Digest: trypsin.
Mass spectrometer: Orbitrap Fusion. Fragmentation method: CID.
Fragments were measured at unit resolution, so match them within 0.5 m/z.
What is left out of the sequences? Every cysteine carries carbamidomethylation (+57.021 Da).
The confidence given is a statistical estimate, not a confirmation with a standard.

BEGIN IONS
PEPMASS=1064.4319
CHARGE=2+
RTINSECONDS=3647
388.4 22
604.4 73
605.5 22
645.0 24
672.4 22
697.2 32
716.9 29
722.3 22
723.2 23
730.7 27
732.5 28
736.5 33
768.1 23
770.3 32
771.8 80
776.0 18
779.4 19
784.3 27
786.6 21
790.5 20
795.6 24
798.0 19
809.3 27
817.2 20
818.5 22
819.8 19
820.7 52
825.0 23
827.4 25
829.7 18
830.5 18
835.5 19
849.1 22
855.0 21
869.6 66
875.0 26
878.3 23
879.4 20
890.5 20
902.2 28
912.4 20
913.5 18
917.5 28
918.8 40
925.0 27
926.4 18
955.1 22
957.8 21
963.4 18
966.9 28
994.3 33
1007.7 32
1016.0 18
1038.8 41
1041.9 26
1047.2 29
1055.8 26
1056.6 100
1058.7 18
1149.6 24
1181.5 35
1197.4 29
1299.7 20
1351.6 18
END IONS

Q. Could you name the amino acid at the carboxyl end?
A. Lysine (K)

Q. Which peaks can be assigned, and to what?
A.
388.4 y3
604.4 y5
732.5 y6
994.3 y8
1351.6 y12
963.4 y17++
817.2 b8-NH3
1055.8 precursor-H2O++
605.5 y5 isotope

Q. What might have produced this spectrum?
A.
- SDTDEDNGNGEDFQSELQK (99%)

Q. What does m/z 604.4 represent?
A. Peak at m/z 604.4, assigned y5: the last 5 residues (SELQK), charge 1+.

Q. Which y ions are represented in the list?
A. y3, y5, y6, y8, y12 and y17.